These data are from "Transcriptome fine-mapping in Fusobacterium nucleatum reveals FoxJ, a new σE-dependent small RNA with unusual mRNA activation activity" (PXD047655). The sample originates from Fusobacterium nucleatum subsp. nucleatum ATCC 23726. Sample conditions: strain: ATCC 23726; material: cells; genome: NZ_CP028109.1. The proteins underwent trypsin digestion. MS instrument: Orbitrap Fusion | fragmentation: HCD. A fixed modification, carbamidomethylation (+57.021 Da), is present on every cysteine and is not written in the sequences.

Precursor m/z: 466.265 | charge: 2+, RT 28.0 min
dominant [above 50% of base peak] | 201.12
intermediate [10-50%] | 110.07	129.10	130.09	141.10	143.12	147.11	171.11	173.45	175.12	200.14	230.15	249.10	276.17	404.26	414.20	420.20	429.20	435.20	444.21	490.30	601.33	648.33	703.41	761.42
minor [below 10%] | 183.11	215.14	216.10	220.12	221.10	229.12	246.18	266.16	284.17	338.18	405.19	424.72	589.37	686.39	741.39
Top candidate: DINVNTKK
Chance of being right: 99%
Modifications: none | Formula: C39H70N12O14 | Calculated mass: 930.5134 Da | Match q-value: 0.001 | From protein: Outer membrane autotransporter barrel domain protein (HMPREF0397_0489, D5RBA4) | Position in protein: 2073-2080 | Residues the ladder does not order: D1-I2, N5-K7
Fragment matches:
mz,ion
147.11,y1+
490.30,y4+
589.37,y5+
703.41,y6+
229.12,b2+
129.10,y1-H2O+
130.09,y1-NH3+
686.39,y6-NH3+
201.12,a2+